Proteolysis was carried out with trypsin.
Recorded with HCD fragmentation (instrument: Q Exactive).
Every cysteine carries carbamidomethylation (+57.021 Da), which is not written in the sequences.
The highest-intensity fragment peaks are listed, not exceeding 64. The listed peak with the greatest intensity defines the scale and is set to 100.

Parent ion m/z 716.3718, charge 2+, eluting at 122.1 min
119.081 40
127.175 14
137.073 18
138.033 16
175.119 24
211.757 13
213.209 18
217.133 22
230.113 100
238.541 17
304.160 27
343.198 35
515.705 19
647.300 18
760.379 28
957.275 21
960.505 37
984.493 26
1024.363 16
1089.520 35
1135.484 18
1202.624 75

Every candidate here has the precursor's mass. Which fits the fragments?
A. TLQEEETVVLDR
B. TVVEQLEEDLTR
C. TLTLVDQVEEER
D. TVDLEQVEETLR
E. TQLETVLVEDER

Choose E, TQLETVLVEDER. Matching b and y ions: 3 for A, 1 for B, 2 for C, 1 for D and 8 for E.

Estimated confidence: very strong, 99%
Annotated peaks: 175.119 y1+, 230.113 b2+, 304.160 y2+, 343.198 b3+, 647.300 y5+, 760.379 y6+, 960.505 y8+, 1202.624 y10+